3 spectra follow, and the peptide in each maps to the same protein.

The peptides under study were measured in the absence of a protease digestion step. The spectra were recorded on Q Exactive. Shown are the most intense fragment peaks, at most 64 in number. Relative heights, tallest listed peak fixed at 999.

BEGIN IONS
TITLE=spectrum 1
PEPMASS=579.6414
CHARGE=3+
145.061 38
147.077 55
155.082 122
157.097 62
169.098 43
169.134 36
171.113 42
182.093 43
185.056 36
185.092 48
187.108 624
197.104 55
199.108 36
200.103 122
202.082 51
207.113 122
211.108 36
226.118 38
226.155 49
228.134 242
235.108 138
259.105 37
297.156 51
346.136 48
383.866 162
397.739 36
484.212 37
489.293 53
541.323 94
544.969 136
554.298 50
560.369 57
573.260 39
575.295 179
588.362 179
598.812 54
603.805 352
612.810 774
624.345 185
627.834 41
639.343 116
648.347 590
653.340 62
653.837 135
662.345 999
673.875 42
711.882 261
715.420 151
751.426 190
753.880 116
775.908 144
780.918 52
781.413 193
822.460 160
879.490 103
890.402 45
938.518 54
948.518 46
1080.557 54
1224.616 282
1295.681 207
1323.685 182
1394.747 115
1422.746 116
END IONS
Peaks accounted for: internal GS 145.061; internal GV 157.097; y_2-H2O 169.098; y_2 187.108; b_2-NH3 197.104; internal QA 200.103; internal SN 202.082; internal YA-CO 207.113; internal VQ 228.134; internal YA 235.108; internal GSN 259.105; y_3-H2O 297.156; internal GSNS 346.136; b_4 489.293; a_5 560.369; b_11-H2O²⁺ 575.295; b_5 588.362; b_12-H2O²⁺ 603.805; b_12²⁺ 612.810; y_7-H2O 639.343; b_13-H2O²⁺ 653.340; b_13-NH3²⁺ 653.837; b_13²⁺ 662.345; b_14²⁺ 711.882; b_6 751.426; y_15-NH3²⁺ 753.880; b_15²⁺ 775.908; b_7 822.460; b_8 879.490; b_9-H2O 948.518; b_10 1080.557; b_12 1224.616; a_13 1295.681; b_13 1323.685; a_14 1394.747; b_14 1422.746
Candidates:
1) GRKFVYAGSNSGVVQAP (confidence 99%)

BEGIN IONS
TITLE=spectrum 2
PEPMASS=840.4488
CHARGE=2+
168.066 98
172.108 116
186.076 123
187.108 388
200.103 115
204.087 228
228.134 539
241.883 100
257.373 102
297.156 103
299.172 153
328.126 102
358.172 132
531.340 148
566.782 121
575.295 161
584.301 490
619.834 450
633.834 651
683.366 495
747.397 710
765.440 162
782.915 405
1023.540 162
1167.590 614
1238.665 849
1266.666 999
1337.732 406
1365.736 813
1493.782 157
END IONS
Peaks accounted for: internal QA-CO 172.108; y_2 187.108; internal QA 200.103; internal VQ 228.134; y_3-H2O 297.156; internal VQA 299.172; internal NSGV 358.172; b_4 531.340; b_11-H2O²⁺ 575.295; b_11²⁺ 584.301; b_12²⁺ 633.834; b_13²⁺ 683.366; b_14²⁺ 747.397; b_6 765.440; b_15²⁺ 782.915; b_9 1023.540; b_11 1167.590; a_12 1238.665; b_12 1266.666; a_13 1337.732; b_13 1365.736; b_14 1493.782
Candidates:
1) RKFVYAGSNSGVVQAP (confidence 99%)

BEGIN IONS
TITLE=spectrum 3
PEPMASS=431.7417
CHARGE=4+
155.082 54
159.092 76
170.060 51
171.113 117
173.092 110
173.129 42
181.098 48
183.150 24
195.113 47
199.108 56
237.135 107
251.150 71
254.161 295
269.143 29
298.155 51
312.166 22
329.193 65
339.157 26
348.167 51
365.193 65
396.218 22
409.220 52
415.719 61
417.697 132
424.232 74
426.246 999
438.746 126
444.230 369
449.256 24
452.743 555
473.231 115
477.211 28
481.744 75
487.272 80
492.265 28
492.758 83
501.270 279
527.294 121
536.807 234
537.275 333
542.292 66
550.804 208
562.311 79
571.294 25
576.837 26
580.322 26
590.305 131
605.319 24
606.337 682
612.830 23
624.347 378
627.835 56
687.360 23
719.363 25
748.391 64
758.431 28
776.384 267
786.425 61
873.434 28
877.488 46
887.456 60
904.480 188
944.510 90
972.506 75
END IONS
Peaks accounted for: y_2-H2O 155.082; immonium W 159.092; internal PT-CO 171.113; y_2 173.092; internal PT-H2O 181.098; internal PT 199.108; internal PR 254.161; b_2-NH3 298.155; y_3-NH3 312.166; y_3 329.193; y_4-NH3 409.220; b_6-NH3²⁺ 415.719; b_6²⁺ 424.232; y_4 426.246; b_7-NH3²⁺ 444.230; b_7²⁺ 452.743; b_8-H2O²⁺ 492.265; b_8-NH3²⁺ 492.758; b_8²⁺ 501.270; y_5 527.294; b_9-NH3²⁺ 542.292; b_9²⁺ 550.804; internal WVRY 605.319; y_6-H2O 606.337; y_6 624.347; y_9 877.488; b_7-NH3 887.456; b_7 904.480
Candidates:
1) KWVRYNGPVPTPRPG (confidence 99%)

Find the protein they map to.
Semaphorin-4D (Sema4d, O09126, Mus musculus).

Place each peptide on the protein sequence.
KWVRYNGPVPTPRPG (354-368), GRKFVYAGSNSGVVQAP (483-499), RKFVYAGSNSGVVQAP (484-499).

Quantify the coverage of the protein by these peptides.
Coverage 4% (32/861 residues).